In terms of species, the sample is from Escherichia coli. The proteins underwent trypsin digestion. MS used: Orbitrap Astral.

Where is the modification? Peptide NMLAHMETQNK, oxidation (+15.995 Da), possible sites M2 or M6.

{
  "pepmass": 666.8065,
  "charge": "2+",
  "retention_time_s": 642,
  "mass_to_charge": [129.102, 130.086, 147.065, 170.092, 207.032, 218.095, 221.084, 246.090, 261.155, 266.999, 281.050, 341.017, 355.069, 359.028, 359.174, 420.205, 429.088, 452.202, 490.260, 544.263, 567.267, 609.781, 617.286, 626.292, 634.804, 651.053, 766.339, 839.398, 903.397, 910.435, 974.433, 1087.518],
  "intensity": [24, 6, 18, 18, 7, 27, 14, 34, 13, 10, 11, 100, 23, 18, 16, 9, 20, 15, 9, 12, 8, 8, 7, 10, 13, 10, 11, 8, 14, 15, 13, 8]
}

The answer is M6, corresponding to NMLAHM[+15.9949]ETQNK. Supporting ion data: b2 at 246.090, b3 at 359.174 and y7(2+) at 452.202. Fit: M6, not M2.

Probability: 0.99
What each peak is: 129.102 is y1-H2O, 130.086 is y1-NH3, 218.095 is a2, 246.090 is b2, 261.155 is y2, 359.174 is b3, 420.205 is y7-CH4SO(2+), 452.202 is y7(2+), 490.260 is y4, 544.263 is y9(2+), 567.267 is b5, 609.781 is y10(2+), 634.804 is precursor-CH4SO(2+), 766.339 is y6, 839.398 is y7-CH4SO, 903.397 is y7, 910.435 is y8-CH4SO, 974.433 is y8, 1087.518 is y9